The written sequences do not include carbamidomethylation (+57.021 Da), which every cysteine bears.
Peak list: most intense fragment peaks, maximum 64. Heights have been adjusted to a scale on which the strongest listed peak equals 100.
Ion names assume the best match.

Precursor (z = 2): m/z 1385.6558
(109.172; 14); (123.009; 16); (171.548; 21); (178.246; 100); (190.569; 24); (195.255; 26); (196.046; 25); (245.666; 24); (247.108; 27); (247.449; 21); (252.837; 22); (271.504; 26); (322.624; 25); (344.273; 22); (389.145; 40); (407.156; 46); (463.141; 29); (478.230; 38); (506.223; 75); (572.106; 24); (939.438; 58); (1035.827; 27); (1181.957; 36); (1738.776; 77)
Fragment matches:
mz,ion
939.44,y8
1738.78,y16
407.16,b3
506.22,b4
389.15,b3-H2O
478.23,a4
What it could be:
#1 EYNVVINSIGDDNVADITVNGEEYK: 0.60
Measured neutral mass: 2769.297 Da

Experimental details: The sample was sourced from Prevotella intermedia ATCC 25611 = DSM 20706. Conditions of this sample: strain: ATCC 25611. For digestion, trypsin was used. MS instrument: Orbitrap Fusion Lumos.